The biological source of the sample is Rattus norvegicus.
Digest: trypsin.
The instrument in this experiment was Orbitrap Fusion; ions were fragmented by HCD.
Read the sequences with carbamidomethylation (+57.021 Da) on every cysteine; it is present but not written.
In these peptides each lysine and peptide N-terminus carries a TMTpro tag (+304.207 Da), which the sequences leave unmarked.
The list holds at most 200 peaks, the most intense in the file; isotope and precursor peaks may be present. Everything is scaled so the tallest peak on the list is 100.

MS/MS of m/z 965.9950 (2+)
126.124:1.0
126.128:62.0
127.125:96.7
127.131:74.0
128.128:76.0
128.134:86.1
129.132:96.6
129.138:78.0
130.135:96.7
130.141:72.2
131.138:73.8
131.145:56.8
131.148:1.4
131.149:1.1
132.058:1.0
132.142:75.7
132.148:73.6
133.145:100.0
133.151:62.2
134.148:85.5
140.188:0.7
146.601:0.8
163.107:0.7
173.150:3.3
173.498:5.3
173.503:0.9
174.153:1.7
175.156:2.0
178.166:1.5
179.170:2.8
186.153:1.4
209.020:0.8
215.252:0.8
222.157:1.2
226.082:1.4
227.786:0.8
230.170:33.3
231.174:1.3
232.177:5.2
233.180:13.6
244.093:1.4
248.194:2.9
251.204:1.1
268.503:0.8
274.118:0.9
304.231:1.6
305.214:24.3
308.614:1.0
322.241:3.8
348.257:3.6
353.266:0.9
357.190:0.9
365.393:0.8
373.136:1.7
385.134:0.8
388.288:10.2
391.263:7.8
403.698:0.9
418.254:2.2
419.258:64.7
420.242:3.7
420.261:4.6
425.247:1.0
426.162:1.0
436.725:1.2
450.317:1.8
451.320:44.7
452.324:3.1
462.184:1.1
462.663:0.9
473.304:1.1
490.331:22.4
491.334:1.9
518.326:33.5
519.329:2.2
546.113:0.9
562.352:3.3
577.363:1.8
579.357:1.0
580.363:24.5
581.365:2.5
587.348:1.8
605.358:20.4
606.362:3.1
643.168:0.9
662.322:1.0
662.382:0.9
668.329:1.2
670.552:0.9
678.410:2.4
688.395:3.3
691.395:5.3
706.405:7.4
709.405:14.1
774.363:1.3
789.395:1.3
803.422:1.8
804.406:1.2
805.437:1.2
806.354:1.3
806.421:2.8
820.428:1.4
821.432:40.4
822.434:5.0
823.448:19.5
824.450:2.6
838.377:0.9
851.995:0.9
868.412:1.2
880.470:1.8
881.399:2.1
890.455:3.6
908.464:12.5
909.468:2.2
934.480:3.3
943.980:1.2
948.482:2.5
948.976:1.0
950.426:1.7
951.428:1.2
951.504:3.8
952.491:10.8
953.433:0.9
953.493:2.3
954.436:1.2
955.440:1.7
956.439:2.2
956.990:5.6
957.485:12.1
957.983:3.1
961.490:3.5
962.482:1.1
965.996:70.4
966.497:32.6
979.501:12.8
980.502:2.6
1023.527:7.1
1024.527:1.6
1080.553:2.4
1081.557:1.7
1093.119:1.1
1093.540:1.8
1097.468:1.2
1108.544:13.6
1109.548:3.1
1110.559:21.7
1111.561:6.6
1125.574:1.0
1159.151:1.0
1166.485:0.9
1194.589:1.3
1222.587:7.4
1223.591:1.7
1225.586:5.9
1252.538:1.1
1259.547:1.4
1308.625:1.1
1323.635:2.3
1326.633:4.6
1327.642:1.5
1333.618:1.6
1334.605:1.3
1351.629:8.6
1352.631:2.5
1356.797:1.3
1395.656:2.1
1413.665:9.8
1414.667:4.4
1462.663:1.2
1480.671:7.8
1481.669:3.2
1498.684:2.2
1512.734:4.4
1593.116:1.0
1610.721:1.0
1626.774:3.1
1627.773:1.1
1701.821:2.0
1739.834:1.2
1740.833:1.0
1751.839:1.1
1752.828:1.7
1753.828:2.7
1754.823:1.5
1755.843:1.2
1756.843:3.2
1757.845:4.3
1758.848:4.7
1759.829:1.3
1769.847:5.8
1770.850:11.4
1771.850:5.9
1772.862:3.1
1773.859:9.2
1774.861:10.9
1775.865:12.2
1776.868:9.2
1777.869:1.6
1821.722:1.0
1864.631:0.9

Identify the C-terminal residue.
Residue: lysine (K).

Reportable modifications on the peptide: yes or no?
None to report.

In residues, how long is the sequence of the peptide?
The peptide has 12 residues.

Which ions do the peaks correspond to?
[(451.320, "y1 +K"), (580.363, "y2 +E"), (709.405, "y3 +E"), (823.448, "y4 +N"), (952.491, "y5 +E"), (1023.527, "y6 +A"), (1110.559, "y7 +S"), (1225.586, "y8 +D"), (1326.633, "y9 +T"), (1413.665, "y10 +S"), (1512.734, "y11 +V"), (419.258, "b1 +N"), (518.326, "b2 +V"), (605.358, "b3 +S"), (706.405, "b4 +T"), (821.432, "b5 +D"), (908.464, "b6 +S"), (979.501, "b7 +A"), (1108.544, "b8 +E"), (1222.587, "b9 +N"), (1351.629, "b10 +E"), (1480.671, "b11 +E"), (562.352, "y2-H2O"), (691.395, "y3-H2O"), (805.437, "y4-H2O"), (806.421, "y4-NH3"), (934.480, "y5-H2O"), (1093.540, "y7-NH3"), (1308.625, "y9-H2O"), (1395.656, "y10-H2O"), (587.348, "b3-H2O"), (688.395, "b4-H2O"), (803.422, "b5-H2O"), (804.406, "b5-NH3"), (890.455, "b6-H2O"), (961.490, "b7-H2O"), (1333.618, "b10-H2O"), (1334.605, "b10-NH3"), (1462.663, "b11-H2O"), (391.263, "a1"), (490.331, "a2"), (577.363, "a3"), (678.410, "a4"), (880.470, "a6"), (951.504, "a7"), (1080.553, "a8"), (1194.589, "a9"), (1323.635, "a10"), (956.990, "precursor-H2O(2+)"), (957.485, "precursor-NH3(2+)"), (965.996, "precursor(2+)"), (226.082, "int(EN-H2O)"), (244.093, "int(EN)"), (373.136, "int(ENE)"), (305.214, "cleaved tag"), (126.124, "tag reporter"), (126.128, "tag reporter"), (127.125, "tag reporter"), (127.131, "tag reporter"), (128.128, "tag reporter"), (128.134, "tag reporter"), (129.132, "tag reporter"), (129.138, "tag reporter"), (130.135, "tag reporter"), (130.141, "tag reporter"), (131.138, "tag reporter"), (131.145, "tag reporter"), (131.148, "tag reporter"), (131.149, "tag reporter"), (132.142, "tag reporter"), (132.148, "tag reporter"), (133.145, "tag reporter"), (133.151, "tag reporter"), (134.148, "tag reporter"), (420.261, "b1 13C"), (452.324, "y1 13C"), (491.334, "a2 13C"), (519.329, "b2 13C"), (581.365, "y2 13C"), (606.362, "b3 13C"), (822.434, "b5 13C"), (824.450, "y4 13C"), (909.468, "b6 13C"), (953.493, "y5 13C"), (957.983, "precursor-NH3(2+) 13C"), (966.497, "precursor(2+) 13C"), (980.502, "b7 13C"), (1024.527, "y6 13C"), (1081.557, "a8 13C"), (1109.548, "b8 13C"), (1111.561, "y7 13C"), (1223.591, "b9 13C"), (1327.642, "y9 13C"), (1352.631, "b10 13C"), (1414.667, "y10 13C"), (1481.669, "b11 13C")]

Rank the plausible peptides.
1. NVSTDSAENEEK (confidence 99%)